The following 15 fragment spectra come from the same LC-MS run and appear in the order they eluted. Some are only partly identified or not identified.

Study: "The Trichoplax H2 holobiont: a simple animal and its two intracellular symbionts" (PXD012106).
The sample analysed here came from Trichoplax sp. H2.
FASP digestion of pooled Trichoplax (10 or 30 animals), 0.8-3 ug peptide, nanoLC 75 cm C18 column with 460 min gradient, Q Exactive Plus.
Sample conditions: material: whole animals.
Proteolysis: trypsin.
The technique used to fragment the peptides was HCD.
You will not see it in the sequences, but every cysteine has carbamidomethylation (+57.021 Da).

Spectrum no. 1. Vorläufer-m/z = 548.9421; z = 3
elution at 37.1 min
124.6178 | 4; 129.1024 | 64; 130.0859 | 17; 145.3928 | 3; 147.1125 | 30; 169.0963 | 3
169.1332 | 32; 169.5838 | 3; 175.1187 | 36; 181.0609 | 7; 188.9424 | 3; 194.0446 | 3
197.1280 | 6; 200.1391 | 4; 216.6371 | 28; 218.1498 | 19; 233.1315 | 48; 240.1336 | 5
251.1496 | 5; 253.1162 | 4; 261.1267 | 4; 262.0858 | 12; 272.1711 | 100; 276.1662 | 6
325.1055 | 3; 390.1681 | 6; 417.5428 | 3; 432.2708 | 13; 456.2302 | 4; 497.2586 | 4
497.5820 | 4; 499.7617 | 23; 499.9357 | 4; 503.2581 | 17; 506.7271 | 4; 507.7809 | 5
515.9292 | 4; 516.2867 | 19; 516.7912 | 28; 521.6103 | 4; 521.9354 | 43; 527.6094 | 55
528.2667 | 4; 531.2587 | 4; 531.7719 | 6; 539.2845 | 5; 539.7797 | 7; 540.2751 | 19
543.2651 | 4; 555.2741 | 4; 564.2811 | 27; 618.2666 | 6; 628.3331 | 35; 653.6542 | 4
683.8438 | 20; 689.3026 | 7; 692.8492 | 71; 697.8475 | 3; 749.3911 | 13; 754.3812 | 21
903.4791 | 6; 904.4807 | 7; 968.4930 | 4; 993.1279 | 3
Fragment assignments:
y1 +R 175.1187
y3 +TR 432.2708
y3^2+ 216.6371
y8^2+ 499.7617
y9^2+ +E 564.2811
y10^2+ +K 628.3331
y11^2+ +E 692.8492
y12^2+ +I 749.3911
b2 +M[+15.9949]I 261.1267
b3 +E 390.1681
y9-H2O^2+ 555.2741
y11-H2O^2+ 683.8438
b2-CH4SO 197.1280
a2 233.1315
precursor-CH4SO^3+ 527.6094
precursor-NH3^3+ 543.2651
Rank 1: M[+15.9949]IEKENISHDTRR
How sure: confident
Calculated mass: 1643.8050 Da
Precursor error: -0.3 ppm
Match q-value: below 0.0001

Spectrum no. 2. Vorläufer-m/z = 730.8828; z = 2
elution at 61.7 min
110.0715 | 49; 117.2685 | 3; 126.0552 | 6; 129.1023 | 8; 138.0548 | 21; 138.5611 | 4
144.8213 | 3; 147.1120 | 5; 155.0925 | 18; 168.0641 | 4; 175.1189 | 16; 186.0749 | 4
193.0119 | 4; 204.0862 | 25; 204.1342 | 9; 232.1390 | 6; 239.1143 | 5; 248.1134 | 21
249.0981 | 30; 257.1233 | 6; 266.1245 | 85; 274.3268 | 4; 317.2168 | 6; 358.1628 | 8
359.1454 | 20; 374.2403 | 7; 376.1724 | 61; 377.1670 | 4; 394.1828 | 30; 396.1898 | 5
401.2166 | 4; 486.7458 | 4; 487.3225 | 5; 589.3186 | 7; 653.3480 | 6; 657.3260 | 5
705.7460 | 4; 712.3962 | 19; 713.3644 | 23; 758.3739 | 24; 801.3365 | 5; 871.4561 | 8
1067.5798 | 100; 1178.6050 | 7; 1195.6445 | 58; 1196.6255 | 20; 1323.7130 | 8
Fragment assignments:
y1 +R 175.1189
y3 +PE 401.2166
y6 +AAN 657.3260
y7 +T 758.3739
y8 +I 871.4561
y10 +PV 1067.5798
y11 +Q 1195.6445
y12 +Q 1323.7130
b2 +HQ 266.1245
b3 +Q 394.1828
y11-NH3 1178.6050
y11-H2O^2+ 589.3186
y12-H2O^2+ 653.3480
b2-H2O 248.1134
b2-NH3 249.0981
b3-H2O 376.1724
QQ internal 257.1233
imm H 110.0715
Rank 1: HQQPVITAANPER
How sure: confident
Calculated mass: 1459.7532 Da
Precursor error: -1.5 ppm
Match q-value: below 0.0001

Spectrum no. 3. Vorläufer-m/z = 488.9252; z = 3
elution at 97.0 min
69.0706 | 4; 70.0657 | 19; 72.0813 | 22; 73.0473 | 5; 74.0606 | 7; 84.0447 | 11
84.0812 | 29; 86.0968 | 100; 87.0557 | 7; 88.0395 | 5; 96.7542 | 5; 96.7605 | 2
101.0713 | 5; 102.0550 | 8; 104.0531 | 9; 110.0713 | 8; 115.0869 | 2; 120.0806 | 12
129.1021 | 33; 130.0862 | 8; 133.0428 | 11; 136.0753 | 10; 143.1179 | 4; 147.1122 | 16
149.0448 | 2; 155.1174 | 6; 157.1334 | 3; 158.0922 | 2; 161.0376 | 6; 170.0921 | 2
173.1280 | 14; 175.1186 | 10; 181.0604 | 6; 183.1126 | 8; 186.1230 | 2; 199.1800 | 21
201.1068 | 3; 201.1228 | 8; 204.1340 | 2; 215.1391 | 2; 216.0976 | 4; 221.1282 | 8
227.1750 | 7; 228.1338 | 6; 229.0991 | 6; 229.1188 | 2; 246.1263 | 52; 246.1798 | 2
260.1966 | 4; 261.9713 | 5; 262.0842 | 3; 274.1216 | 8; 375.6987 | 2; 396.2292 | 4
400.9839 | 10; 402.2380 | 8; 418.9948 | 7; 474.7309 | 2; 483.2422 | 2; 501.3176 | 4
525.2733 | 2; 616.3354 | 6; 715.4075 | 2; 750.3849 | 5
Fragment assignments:
y1 +K 147.1122
y1^2+ 74.0606
y2 +G 204.1340
y4 +PT 402.2380
y7 +PHN 750.3849
y7^2+ 375.6987
y9^2+ +NT 483.2422
b2 +CI 274.1216
y1-H2O 129.1021
y1-NH3 130.0862
y2-H2O 186.1230
y9-NH3^2+ 474.7309
a1 133.0428
a2 246.1263
IL-CO internal 199.1800
NT internal 216.0976
IL internal 227.1750
LN internal 228.1338
imm P 70.0657
imm K-NH3 84.0812
imm L/I 86.0968
imm N 87.0557
imm H 110.0713
Rank 1: CILLNTPHNPTGK
How sure: fairly confident
Lower-ranked matches: CIIINTPHNPTGK, doubtful
Calculated mass: 1463.7555 Da
Precursor error: -1.2 ppm
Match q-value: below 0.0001

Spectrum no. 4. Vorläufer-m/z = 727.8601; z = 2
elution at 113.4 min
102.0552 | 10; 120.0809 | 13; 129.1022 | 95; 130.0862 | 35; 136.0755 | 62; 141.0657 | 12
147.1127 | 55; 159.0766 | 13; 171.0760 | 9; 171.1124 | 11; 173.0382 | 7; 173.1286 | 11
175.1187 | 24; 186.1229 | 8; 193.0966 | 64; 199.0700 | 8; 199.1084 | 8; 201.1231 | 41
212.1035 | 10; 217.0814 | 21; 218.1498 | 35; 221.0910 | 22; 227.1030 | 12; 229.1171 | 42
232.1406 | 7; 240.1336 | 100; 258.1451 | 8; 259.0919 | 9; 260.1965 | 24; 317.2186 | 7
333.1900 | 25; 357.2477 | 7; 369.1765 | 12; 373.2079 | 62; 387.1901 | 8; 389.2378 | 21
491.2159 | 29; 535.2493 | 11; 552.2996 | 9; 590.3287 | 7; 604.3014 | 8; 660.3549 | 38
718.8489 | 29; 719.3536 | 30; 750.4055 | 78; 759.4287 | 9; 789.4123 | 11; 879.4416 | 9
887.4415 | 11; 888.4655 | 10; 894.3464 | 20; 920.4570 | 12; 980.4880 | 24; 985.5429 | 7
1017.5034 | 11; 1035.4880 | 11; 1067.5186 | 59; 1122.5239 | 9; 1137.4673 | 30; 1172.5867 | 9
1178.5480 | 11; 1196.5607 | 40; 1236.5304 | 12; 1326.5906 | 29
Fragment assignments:
y1 +R 175.1187
y2 +G 232.1406
y6 590.3287
y8 +AQ 789.4123
y9 +M 920.4570
y10 +D 1035.4880
y13 +GFS 1326.5906
b2 +KG 186.1229
b3 +F 333.1900
b5 +SD 535.2493
b11 1122.5239
precursor-H2O^2+ 718.8489
imm F 120.0809
precursor-H2O^2+ M+1 719.3536
Rank 1: KGFSDMAQSAVTGR
How sure: confident
Calculated mass: 1453.6984 Da
Precursor error: +5.0 ppm
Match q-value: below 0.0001
Looks chimeric with: GTVESTEPTYELK [z=2] - y1 147.1127, b2 159.0766, b3 258.1451, y2 260.1965, y3 389.2378, y4 552.2996, y6 750.4055, y7 879.4416, y8 980.4880, y9 1067.5186, y10 1196.5607

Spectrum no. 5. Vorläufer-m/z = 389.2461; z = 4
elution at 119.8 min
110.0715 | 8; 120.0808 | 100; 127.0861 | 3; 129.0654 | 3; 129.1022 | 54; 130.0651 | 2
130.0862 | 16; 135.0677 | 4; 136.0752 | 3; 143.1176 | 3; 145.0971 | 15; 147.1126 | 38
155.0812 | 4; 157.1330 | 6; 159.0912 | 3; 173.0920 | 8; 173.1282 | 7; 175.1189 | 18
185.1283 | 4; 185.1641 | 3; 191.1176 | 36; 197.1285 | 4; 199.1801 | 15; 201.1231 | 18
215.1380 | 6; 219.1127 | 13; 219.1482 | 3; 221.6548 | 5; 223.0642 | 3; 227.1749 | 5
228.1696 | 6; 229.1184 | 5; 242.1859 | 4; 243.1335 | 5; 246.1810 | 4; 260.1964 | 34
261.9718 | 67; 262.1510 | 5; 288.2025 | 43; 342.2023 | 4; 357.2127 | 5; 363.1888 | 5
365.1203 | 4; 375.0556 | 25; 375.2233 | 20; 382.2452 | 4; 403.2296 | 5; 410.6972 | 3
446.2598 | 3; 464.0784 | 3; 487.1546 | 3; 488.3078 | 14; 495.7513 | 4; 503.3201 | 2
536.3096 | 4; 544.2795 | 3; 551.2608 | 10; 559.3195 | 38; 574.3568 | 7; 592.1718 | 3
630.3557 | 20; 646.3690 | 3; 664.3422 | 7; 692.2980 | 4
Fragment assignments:
y1 +K 147.1126
y2 +V 246.1810
y3 +E 375.2233
y4 +A 446.2598
y1-H2O 129.1022
y1-NH3 130.0862
y2-H2O 228.1696
y3-H2O 357.2127
Rank 1: KTALSIKGPVIAEVK
How sure: tentative
Lower-ranked matches: TALSIKGPVIAEVKK, doubtful

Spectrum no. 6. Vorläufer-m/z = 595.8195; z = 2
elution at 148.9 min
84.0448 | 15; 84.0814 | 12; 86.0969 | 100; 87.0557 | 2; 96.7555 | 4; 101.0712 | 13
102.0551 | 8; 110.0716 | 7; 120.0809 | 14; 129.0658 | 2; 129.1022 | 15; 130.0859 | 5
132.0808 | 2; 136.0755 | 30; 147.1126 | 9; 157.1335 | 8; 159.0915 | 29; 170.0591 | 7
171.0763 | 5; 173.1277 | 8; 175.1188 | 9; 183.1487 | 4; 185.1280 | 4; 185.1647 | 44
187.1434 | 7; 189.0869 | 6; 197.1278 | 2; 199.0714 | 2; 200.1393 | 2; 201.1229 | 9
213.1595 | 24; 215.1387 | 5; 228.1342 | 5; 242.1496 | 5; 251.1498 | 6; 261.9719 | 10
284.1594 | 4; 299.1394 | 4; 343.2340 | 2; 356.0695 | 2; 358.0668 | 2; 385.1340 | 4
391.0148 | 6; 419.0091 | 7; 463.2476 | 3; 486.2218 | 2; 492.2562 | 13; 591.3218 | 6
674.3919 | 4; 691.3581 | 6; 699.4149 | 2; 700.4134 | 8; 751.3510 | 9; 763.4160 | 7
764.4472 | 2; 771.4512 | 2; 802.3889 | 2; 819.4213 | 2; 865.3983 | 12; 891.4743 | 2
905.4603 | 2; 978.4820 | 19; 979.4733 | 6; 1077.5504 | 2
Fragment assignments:
y1 +R 175.1188
y4 +GPY 492.2562
y5 +V 591.3218
y6 +C 751.3510
y7 +N 865.3983
y8 +L 978.4820
y9 +V 1077.5504
b2 +IV 213.1595
a2 185.1647
LN-CO internal 200.1393
LN internal 228.1342
imm L/I 86.0969
imm N 87.0557
imm Y 136.0755
Rank 1: IVLNCVGPYR
How sure: confident
Calculated mass: 1189.6278 Da
Precursor error: -2.8 ppm
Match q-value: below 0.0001

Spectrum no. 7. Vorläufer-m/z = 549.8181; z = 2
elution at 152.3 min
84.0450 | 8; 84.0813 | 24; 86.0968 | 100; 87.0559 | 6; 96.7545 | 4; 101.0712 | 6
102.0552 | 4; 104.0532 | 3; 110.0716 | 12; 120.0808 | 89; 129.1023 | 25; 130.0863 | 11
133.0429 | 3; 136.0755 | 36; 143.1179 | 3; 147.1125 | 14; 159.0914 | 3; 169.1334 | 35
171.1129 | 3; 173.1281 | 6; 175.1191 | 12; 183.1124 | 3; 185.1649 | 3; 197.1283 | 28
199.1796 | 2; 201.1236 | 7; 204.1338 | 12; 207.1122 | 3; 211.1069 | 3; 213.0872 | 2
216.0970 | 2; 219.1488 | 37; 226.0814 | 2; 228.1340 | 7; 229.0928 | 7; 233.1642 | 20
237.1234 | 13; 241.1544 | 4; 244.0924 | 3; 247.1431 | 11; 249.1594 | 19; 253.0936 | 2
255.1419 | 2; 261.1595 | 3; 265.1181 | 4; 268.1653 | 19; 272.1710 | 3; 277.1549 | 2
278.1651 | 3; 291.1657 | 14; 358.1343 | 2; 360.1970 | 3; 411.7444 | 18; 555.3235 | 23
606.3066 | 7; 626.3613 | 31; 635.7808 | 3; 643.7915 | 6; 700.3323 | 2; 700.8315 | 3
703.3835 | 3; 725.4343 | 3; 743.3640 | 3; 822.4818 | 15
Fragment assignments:
y1 +R 175.1191
y2 +P 272.1710
y5 +PSV 555.3235
y5^2+ 278.1651
y6 +A 626.3613
y7 +V 725.4343
y8 +P 822.4818
y8^2+ 411.7444
b2 +LY 277.1549
y2-NH3 255.1419
a2 249.1594
PVA internal 268.1653
imm L/I 86.0968
imm Y 136.0755
Rank 1: LYPVAPSVPR
How sure: confident
Calculated mass: 1097.6233 Da
Precursor error: -1.5 ppm
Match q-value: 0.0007

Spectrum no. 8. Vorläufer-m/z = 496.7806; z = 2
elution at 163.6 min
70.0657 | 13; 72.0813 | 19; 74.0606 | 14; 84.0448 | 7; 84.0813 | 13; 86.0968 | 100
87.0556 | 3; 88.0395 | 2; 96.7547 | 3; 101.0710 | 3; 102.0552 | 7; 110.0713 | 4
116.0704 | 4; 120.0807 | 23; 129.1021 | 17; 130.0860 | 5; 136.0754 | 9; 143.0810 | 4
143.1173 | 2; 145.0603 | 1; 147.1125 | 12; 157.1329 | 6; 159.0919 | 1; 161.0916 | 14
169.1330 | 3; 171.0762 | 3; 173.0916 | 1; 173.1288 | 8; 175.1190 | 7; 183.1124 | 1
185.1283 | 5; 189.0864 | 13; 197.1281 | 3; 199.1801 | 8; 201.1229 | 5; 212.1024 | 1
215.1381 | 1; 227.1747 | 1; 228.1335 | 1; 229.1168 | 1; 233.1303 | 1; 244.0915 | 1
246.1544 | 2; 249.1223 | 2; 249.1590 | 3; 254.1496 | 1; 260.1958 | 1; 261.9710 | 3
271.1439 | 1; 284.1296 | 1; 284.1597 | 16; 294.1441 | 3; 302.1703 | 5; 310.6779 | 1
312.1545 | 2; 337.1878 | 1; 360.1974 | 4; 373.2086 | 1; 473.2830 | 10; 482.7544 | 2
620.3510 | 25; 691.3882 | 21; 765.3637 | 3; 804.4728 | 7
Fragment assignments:
y1 +R 175.1190
y2 +A 246.1544
y3 +N 360.1974
y4 +L 473.2830
y5 +F 620.3510
y5^2+ 310.6779
y6 +A 691.3882
y7 +L 804.4728
b2 +TS 189.0864
b3 +L 302.1703
b4 +A 373.2086
b2-H2O 171.0762
b3-H2O 284.1597
a1 74.0606
a2 161.0916
LA-CO internal 157.1329
SL-CO internal 173.1288
SL-H2O internal 183.1124
LA internal 185.1283
SL internal 201.1229
LN internal 228.1335
imm L/I 86.0968
imm N 87.0556
imm F 120.0807
Rank 1: TSLAFLNAR
How sure: confident
Calculated mass: 991.5451 Da
Precursor error: +1.6 ppm
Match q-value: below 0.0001

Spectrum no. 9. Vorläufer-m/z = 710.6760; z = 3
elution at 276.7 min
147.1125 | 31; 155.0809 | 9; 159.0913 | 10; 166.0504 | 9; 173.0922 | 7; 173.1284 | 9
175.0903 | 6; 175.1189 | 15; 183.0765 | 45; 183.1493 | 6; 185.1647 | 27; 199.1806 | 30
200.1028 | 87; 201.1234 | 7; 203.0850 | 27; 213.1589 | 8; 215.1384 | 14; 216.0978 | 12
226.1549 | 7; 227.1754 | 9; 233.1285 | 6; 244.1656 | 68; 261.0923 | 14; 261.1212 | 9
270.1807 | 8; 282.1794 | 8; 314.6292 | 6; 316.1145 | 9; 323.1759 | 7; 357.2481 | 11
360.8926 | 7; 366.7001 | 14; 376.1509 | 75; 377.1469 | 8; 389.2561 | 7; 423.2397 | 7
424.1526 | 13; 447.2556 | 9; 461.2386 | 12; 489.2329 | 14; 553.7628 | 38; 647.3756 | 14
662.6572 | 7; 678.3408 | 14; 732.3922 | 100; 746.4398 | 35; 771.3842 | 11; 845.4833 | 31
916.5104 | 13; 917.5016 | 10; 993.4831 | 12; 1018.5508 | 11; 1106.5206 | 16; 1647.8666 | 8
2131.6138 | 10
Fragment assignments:
y1 +K 147.1125
y2 +P 244.1656
y3 +L 357.2481
y6 +PYD 732.3922
y6^2+ 366.7001
y7 +L 845.4833
y7^2+ 423.2397
y8 +A 916.5104
b2 +AQ 200.1028
y2-H2O 226.1549
b2-NH3 183.0765
ALP internal 282.1794
PYD internal 376.1509
MEY internal 424.1526
LPYD internal 489.2329
Rank 1: AQMEYFNTQTALPYDLPK
How sure: fairly confident
Calculated mass: 2129.0139 Da
Precursor error: -3.6 ppm
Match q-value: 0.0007

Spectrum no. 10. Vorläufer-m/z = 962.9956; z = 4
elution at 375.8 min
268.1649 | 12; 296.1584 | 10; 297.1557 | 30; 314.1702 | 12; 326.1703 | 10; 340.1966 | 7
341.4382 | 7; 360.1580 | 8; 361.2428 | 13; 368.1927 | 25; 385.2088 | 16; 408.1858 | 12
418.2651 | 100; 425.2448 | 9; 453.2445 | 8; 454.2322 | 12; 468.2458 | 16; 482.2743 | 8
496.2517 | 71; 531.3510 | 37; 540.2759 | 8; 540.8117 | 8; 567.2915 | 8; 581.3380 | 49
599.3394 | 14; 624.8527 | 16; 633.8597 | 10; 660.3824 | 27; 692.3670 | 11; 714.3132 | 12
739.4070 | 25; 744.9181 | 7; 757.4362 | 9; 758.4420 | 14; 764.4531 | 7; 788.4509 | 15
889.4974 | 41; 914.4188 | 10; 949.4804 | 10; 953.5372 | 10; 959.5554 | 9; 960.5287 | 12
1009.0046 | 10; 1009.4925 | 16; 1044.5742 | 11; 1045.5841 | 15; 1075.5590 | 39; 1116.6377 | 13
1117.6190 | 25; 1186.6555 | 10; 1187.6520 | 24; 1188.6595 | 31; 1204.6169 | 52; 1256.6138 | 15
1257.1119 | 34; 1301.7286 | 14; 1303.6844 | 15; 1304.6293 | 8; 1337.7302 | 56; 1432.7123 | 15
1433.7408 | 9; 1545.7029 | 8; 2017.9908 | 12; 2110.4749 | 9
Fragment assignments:
y3 +LTK 361.2428
y4 +G 418.2651
y5 +I 531.3510
y6 +E 660.3824
y7 +Q 788.4509
y8 +T 889.4974
y9 +A 960.5287
y10 +D 1075.5590
y11 +E 1204.6169
y12 +V 1303.6844
y13 +E 1432.7123
y18^2+ 1009.0046
y24^2+ 1256.6138
b3 +EAL 314.1702
b4 +A 385.2088
b6 +TL 599.3394
b11^2+ 540.8117
b13^2+ +VS 633.8597
b14 +A 1337.7302
b3-H2O 296.1584
b5-H2O 468.2458
b6-H2O 581.3380
b13-H2O^2+ 624.8527
b16-NH3^2+ 744.9181
PQA internal 297.1557
PVE internal 326.1703
MEV internal 360.1580
PAAGA internal 368.1927
PQAGV internal 453.2445
QPVE internal 454.2322
PAAGAQ internal 496.2517
PQAGVS internal 540.2759
PVEQME internal 714.3132
y24^2+ M+1 1257.1119
Rank 1: EALATLKPQAGVSAPAAGAQPVEQMEVEDATQEIGLTK
How sure: fairly confident
Calculated mass: 3847.9513 Da
Precursor error: +0.5 ppm
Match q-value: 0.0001

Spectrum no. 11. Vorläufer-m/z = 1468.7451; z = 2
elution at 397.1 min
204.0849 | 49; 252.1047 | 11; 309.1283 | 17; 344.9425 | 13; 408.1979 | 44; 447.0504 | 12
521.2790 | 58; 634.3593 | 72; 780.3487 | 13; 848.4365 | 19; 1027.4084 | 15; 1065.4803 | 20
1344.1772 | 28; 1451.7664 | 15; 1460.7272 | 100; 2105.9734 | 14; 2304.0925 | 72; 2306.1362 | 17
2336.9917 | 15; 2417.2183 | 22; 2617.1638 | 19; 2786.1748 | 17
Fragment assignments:
y9 848.4365
y11 +CG 1065.4803
b2 +NH 252.1047
b3 +G 309.1283
b4 +V 408.1979
b5 +I 521.2790
b6 +L 634.3593
b14 1460.7272
b24-H2O 2417.2183
Rank 1: NHGVILPDANKEATLNALCGAAFGAAGQR
How sure: fairly confident
Calculated mass: 2935.4723 Da
Precursor error: +1.1 ppm
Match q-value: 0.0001

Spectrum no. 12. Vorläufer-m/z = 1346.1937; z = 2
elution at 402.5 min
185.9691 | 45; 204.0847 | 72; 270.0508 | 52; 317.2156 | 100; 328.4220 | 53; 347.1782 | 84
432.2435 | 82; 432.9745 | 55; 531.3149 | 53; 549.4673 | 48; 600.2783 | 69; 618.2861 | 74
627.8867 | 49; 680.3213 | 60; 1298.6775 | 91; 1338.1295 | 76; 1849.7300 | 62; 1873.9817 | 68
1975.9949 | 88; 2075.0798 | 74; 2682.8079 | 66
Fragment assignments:
y3 +AVK 317.2156
y4 +D 432.2435
y5 +V 531.3149
y18 1873.9817
b6 618.2861
b6-H2O 600.2783
Rank 1: TATCLAVTSVNSEDKNALATLVDAVK
How sure: tentative

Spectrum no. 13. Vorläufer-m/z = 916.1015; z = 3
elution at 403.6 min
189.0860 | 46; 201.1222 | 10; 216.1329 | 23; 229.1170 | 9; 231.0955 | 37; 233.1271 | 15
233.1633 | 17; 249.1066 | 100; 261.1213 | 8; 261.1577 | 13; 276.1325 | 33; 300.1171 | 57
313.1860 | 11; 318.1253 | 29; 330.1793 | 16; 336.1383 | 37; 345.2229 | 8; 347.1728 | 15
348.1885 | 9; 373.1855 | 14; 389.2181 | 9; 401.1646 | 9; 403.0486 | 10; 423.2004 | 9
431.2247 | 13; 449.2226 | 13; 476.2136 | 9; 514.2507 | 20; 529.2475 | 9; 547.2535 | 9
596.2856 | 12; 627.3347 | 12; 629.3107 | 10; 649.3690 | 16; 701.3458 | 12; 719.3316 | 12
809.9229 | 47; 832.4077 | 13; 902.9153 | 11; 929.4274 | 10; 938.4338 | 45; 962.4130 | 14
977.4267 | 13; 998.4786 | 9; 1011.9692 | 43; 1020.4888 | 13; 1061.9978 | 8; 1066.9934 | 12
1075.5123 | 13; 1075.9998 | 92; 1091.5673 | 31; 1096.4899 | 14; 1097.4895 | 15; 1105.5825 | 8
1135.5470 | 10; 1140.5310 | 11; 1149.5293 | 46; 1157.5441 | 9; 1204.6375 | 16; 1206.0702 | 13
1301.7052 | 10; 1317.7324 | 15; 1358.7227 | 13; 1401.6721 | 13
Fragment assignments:
y2 +TE 249.1066
y3 +S 336.1383
y4 +L 449.2226
y5 +F 596.2856
b2 +SK 216.1329
b3 +M 347.1728
b4 +E 476.2136
b5 +A 547.2535
b7 +TA 719.3316
b9 +NE 962.4130
b10 +L 1075.5123
b16^2+ 902.9153
b17^2+ +A 938.4338
b18^2+ +F 1011.9692
b19^2+ +Q 1075.9998
b20^2+ +F 1149.5293
b21^2+ +L 1206.0702
y2-H2O 231.0955
y3-H2O 318.1253
b5-H2O 529.2475
b11-NH3 1157.5441
b17-H2O^2+ 929.4274
b19-H2O^2+ 1066.9934
ST internal 189.0860
LS internal 201.1222
VE internal 229.1170
FL-CO internal 233.1633
FL internal 261.1577
FQ internal 276.1325
FLS-H2O internal 330.1793
FLS internal 348.1885
QFL internal 389.2181
FQF internal 423.2004
Rank 1: SKMEATANELVEERDTAFQFLSTE
How sure: confident
Calculated mass: 2745.2803 Da
Precursor error: +0.8 ppm
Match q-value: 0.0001

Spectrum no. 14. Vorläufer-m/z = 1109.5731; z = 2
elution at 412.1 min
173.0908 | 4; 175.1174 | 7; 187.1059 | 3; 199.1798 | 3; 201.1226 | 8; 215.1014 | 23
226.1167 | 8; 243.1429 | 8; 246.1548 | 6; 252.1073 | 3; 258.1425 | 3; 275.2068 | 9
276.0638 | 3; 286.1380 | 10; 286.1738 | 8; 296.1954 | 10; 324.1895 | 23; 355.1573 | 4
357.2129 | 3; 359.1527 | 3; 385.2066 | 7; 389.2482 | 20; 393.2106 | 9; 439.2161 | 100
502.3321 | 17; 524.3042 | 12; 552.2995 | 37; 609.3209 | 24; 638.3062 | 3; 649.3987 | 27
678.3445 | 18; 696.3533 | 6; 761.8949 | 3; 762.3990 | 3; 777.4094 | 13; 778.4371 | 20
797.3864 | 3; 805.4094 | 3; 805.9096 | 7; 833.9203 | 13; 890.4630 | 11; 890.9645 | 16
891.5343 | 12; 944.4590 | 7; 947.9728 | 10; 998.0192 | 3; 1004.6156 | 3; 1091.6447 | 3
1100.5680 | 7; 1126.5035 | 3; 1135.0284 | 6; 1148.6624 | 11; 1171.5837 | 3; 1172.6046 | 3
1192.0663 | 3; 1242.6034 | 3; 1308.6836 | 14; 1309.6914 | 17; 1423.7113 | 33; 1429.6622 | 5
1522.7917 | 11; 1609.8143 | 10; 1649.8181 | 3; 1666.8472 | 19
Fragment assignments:
y2 +KK 275.2068
y3 +N 389.2482
y4 +L 502.3321
y5 +F 649.3987
y6 +E 778.4371
y7 +L 891.5343
y8 +L 1004.6156
y9 +S 1091.6447
y10 +G 1148.6624
y11 +C 1308.6836
y12 +D 1423.7113
y13 +V 1522.7917
y13^2+ 761.8949
y14 +S 1609.8143
y14^2+ 805.4094
y15 +G 1666.8472
y15^2+ 833.9203
y16^2+ +L 890.4630
y17^2+ +D 947.9728
b3 +[-17.0265]-QLV 324.1895
b4 +D 439.2161
b5 +L 552.2995
b6 +G 609.3209
b7 +S 696.3533
y15-NH3 1649.8181
b7-H2O 678.3445
b8-H2O 777.4094
a3 296.1954
a5 524.3042
precursor-H2O^2+ 1100.5680
SV internal 187.1059
SL internal 201.1226
VD internal 215.1014
NK internal 243.1429
LGS internal 258.1425
DC internal 276.0638
DLG internal 286.1380
LGSV internal 357.2129
GSVD internal 359.1527
VDLG internal 385.2066
y13^2+ M+1 762.3990
y14^2+ M+1 805.9096
y16^2+ M+1 890.9645
y11 M+1 1309.6914
Rank 1: [-17.0265]-QLVDLGSVDCGSLLEFLNKK
How sure: confident
Calculated mass: 2217.1351 Da
Precursor error: -1.6 ppm
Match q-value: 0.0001

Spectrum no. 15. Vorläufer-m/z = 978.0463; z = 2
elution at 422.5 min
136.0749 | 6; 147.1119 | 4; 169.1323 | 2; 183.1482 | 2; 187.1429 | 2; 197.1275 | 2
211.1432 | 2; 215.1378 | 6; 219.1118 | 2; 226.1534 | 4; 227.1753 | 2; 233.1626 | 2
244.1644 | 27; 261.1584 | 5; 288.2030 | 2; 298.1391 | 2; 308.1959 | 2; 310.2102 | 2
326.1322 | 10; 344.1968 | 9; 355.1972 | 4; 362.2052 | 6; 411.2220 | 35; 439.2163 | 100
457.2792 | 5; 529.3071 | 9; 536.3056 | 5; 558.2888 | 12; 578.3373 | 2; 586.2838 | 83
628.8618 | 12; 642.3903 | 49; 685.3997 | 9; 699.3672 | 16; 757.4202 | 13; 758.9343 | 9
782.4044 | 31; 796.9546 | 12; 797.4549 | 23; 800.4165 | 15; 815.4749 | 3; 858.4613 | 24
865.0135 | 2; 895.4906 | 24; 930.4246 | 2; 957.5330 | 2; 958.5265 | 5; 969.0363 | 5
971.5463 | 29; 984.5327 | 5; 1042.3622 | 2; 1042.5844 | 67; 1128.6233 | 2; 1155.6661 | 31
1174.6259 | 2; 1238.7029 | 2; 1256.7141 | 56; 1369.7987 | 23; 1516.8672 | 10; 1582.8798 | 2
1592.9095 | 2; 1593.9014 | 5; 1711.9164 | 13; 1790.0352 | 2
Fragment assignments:
y1 +K 147.1119
y2 +P 244.1644
y4 +RE 529.3071
y5 +I 642.3903
y6 +D 757.4202
y7 +T 858.4613
y8 +L 971.5463
y9 +A 1042.5844
y10 +I 1155.6661
y10^2+ 578.3373
y11 +T 1256.7141
y11^2+ 628.8618
y12 +L 1369.7987
y12^2+ 685.3997
y13 +F 1516.8672
y13^2+ 758.9343
y14^2+ +L 815.4749
y15^2+ +V 865.0135
b3 +[-17.0265]-QDV 326.1322
b4 +L 439.2163
b5 +F 586.2838
b6 +L 699.3672
b7 +T 800.4165
b9 +IA 984.5327
b14 1582.8798
b15 +E 1711.9164
y2-H2O 226.1534
y3-H2O 355.1972
y11-H2O 1238.7029
b7-H2O 782.4044
b8-H2O 895.4906
a3 298.1391
a4 411.2220
a5 558.2888
precursor-H2O^2+ 969.0363
LT-CO internal 187.1429
LT-H2O internal 197.1275
LT internal 215.1378
LF-CO internal 233.1626
LF internal 261.1584
FLT-H2O internal 344.1968
FLT internal 362.2052
Rank 1: [-17.0265]-QDVLFLTIALTDIREPK
How sure: confident
Calculated mass: 1954.0775 Da
Precursor error: +0.3 ppm
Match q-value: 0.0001